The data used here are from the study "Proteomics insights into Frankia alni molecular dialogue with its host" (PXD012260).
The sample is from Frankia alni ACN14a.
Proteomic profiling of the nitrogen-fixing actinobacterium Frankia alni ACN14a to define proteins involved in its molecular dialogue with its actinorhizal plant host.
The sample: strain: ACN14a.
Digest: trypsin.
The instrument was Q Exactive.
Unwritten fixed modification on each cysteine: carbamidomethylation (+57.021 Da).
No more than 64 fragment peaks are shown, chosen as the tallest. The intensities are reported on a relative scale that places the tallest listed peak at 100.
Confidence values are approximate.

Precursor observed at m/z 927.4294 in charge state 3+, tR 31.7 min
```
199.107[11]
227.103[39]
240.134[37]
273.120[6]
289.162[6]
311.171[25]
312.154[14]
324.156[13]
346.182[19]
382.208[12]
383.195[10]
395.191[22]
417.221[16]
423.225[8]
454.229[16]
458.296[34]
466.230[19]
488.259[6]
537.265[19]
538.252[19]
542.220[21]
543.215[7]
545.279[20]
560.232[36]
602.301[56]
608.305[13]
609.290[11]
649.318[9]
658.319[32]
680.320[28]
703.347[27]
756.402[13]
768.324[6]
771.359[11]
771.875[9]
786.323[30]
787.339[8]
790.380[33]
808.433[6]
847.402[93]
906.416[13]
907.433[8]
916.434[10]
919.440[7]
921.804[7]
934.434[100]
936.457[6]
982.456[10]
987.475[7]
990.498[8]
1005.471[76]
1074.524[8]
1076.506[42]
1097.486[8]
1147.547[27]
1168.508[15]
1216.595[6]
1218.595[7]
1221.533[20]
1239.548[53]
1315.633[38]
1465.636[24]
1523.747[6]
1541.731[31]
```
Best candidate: TADSGQPEPVDAAPEPAAAASGSTGGAAGGGR
Probability correct: 99%
Alternative assignments: n/a
Modifications: none
Elemental formula: C112H178N36O47
Error: +0.7 ppm
Backbone bonds with an ion: 21 of 31
Protein match: Dihydrolipoamide acetyltransferase component of pyruvate dehydrogenase complex (aceF, Q0RUI8)
Organism: Frankia alni
Neutral mass: 2779.266 Da
Order taken from the database: T1-Q6, P7-E8, P9-V10, P14-E15, G30-R32
Marked peaks:
y12: 934.434
y11: 847.402
y13: 1005.471
y8: 602.301
b13: 1239.548
y14: 1076.506
int PE: 227.103
y17: 1315.633
int AAP: 240.134
b6: 560.232
y10: 790.380
y17^2+: 658.319
y19: 1541.731
b8: 786.323
y9: 703.347
y15: 1147.547
int PAAA: 311.171
b15: 1465.636
int APEP: 395.191
b6-H2O: 542.220
b13-H2O: 1221.533
y7: 545.279
y4: 346.182
int PEPAA: 466.230
int PEPVD: 538.252
int PEPAAA: 537.265
int PVDAA: 454.229
y5: 417.221
b12: 1168.508
int PVD: 312.154
int PEP: 324.156
int PAAAA: 382.208
int PE-CO: 199.107
int PEPVDA: 609.290
b10: 982.456
y12-H2O: 916.434
int PVDA: 383.195
y17-H2O^2+: 649.318
b11: 1097.486
int PEPV: 423.225
y16: 1218.595
y3: 289.162
b8-H2O: 768.324
int SGQ: 273.120
y6: 488.259